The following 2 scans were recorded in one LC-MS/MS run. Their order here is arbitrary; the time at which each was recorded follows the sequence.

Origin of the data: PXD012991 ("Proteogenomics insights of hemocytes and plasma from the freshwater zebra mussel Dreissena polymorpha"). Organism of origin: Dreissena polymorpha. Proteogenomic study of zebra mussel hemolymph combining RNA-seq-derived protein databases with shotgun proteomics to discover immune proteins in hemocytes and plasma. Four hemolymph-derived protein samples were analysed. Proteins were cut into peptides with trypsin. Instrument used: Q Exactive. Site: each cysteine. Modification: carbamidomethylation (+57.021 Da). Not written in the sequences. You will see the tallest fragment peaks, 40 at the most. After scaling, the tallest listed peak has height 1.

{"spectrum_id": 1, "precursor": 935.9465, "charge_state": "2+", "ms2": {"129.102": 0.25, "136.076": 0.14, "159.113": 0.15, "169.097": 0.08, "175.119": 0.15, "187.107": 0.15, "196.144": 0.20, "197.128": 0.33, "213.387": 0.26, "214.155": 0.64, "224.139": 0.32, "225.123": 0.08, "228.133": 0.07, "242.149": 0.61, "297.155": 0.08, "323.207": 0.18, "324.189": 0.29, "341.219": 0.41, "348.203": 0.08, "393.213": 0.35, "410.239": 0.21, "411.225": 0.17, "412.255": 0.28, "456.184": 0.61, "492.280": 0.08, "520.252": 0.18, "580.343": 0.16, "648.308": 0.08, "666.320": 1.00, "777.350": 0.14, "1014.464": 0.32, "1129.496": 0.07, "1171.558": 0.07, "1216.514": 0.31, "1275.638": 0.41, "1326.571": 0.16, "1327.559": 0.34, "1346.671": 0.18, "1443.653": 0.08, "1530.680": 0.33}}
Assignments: Y immonium = 136.08, VS-CO internal = 159.11, VS-H2O internal = 169.10, VS internal = 187.11, a2 = 214.16, b2-H2O = 224.14, b2-NH3 = 225.12, VQ internal = 228.13, b2 = 242.15, b3-H2O = 323.21, b3-NH3 = 324.19, b3 = 341.22, PLH internal = 348.20, b4-H2O = 410.24, b4-NH3 = 411.23, y4 = 456.18, PLHGD internal = 520.25, y6-H2O = 648.31, y6 = 666.32, y7-NH3 = 777.35, y9 = 1014.46, y10 = 1129.50, y11 = 1216.51, y12-H2O = 1326.57, y12-NH3 = 1327.56, y13 = 1443.65, y14 = 1530.68
Assignment: QLVSVQSN[+0.9840]GYQPLHGDQ, probability 99%
Recorded at 53.0 min

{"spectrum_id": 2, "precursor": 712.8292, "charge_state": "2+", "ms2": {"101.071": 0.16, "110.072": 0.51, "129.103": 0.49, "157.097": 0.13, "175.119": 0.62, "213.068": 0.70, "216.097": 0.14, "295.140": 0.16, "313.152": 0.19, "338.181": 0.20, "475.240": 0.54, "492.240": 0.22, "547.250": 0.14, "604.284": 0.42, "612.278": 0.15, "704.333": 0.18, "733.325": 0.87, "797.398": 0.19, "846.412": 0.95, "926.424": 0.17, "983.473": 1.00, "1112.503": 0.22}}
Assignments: Q immonium = 101.07, H immonium = 110.07, a2 = 157.10, y1 = 175.12, SQ internal = 216.10, b3-H2O = 295.14, b3 = 313.15, y2 = 338.18, y3 = 475.24, y7^2+ = 492.24, y4 = 604.28, y9-NH3^2+ = 612.28, y5 = 733.33, y6 = 846.41, y7 = 983.47, y8 = 1112.50
Assignment: PSQEHLEEHYR, probability 99%
Recorded at 17.0 min